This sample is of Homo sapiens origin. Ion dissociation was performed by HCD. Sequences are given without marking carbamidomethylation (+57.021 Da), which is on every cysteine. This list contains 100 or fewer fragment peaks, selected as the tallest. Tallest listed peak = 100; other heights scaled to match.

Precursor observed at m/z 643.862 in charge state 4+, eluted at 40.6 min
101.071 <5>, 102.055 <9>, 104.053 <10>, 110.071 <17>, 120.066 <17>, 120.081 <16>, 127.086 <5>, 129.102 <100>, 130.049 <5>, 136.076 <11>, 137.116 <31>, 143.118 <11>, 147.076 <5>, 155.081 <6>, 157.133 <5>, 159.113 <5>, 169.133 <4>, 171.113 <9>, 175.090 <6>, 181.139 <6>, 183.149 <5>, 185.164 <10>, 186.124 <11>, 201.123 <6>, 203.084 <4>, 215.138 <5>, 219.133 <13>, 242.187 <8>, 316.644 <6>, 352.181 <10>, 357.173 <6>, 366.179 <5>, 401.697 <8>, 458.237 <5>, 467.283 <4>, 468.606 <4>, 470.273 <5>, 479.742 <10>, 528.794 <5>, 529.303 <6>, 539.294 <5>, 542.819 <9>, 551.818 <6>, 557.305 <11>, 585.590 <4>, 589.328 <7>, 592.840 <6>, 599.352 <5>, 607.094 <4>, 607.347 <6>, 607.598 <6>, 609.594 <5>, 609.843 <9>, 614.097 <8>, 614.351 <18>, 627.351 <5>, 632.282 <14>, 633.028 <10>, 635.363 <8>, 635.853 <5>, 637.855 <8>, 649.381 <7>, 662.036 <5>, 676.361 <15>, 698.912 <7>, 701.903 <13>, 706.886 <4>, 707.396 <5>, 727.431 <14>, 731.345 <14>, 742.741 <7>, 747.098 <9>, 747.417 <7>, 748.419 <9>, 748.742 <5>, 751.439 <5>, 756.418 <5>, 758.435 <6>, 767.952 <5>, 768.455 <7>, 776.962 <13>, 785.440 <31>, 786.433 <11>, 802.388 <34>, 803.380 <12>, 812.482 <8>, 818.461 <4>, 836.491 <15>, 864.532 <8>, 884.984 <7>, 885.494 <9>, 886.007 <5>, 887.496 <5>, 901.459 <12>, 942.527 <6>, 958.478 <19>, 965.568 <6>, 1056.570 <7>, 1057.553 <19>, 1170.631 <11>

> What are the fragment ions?
120.066 -> y1 +T; 219.133 -> y2 +V; 589.328 -> y7; 676.361 -> y8 +S; 637.855 -> y13++; 701.903 -> y14++ +K; 836.491 -> y17++ +GVI; 632.282 -> b5; 316.644 -> b5++; 731.345 -> b6 +V; 366.179 -> b6++; 802.388 -> b7 +A; 401.697 -> b7++; 901.459 -> b8 +V; 958.478 -> b9 +G; 479.742 -> b9++; 1057.553 -> b10 +V; 1170.631 -> b11 +I; 706.886 -> b13++ +KN; 756.418 -> b14++ +V; 884.984 -> b16++ +EK; 633.028 -> b17+++ +K; 662.036 -> b18+++ +S; 742.741 -> b22+++; 785.440 -> b23+++ +K; 818.461 -> b24+++ +V; 102.055 -> y1-H2O; 201.123 -> y2-H2O; 357.173 -> b6-H2O++; 747.417 -> b14-H2O++; 101.071 -> imm. Q; 104.053 -> imm. M

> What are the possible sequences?
DMRQTVAVGVIKNVEKKSGGAGKVT - 99%